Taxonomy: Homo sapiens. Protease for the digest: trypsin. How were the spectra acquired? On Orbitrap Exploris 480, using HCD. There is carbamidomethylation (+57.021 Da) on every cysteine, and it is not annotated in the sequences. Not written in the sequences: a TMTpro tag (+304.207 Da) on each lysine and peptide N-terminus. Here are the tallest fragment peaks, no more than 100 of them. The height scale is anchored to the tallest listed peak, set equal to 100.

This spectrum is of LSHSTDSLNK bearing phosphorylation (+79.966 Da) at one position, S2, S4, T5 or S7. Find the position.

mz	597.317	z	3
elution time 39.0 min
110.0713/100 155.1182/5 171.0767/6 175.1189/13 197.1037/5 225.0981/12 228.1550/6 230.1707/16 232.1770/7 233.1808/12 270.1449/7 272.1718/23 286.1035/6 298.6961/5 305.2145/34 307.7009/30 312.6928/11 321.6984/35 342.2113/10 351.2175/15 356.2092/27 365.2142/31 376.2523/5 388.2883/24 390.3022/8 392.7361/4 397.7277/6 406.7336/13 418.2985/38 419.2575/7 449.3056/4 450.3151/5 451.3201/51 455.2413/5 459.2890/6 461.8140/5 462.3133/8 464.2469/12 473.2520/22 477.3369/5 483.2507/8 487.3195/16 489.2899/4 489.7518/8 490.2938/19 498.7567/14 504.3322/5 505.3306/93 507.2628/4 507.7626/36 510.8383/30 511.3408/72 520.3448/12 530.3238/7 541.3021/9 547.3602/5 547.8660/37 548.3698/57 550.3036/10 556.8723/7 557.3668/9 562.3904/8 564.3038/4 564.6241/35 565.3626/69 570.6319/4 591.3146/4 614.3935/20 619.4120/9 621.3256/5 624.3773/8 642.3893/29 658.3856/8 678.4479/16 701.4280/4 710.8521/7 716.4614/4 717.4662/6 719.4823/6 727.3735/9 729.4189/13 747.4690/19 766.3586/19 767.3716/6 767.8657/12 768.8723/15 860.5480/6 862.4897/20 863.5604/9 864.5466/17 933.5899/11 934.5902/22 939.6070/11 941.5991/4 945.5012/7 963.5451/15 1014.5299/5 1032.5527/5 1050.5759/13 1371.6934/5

The peptide is LSHSTDS[+79.9663]LNK; the site is S7. S7, not T5, is consistent with b6 2+ at 473.2520 and b6 at 945.5012. A modification at S7 accounts for b4 2+ at 365.2142, b6 2+ at 473.2520 and b4 at 729.4189, whereas one at S4 does not. The fragment evidence, b3 2+ at 321.6984, b4 2+ at 365.2142 and b2 at 505.3306, agrees with S7 but not with S2.

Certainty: 95%
Ions assigned: 110.07 [Imm-H] | 197.10 [internal SH-CO] | 225.10 [internal SH] | 305.21 [tag ion] | 312.69 [b3-H2O 2+] | 321.70 [b3 2+] | 356.21 [b4-H2O 2+] | 365.21 [b4 2+] | 390.30 [a1] | 406.73 [b5-H2O 2+] | 418.30 [b1] | 451.32 [y1] | 464.25 [b6-H2O 2+] | 473.25 [b6 2+] | 477.34 [a2] | 487.32 [b2-H2O] | 505.33 [b2] | 507.76 [b7-H3PO4 2+] | 564.30 [b8-H3PO4 2+] | 565.36 [y2] | 591.31 [p-H2O 3+] | 614.39 [a3] | 621.33 [b9-H3PO4 2+] | 624.38 [b3-H2O] | 642.39 [b3] | 678.45 [y3] | 701.43 [a4] | 729.42 [b4] | 747.47 [y4-H3PO4] | 862.49 [y5-H3PO4] | 945.50 [b6] | 963.55 [y6-H3PO4] | 1050.58 [y7-H3PO4]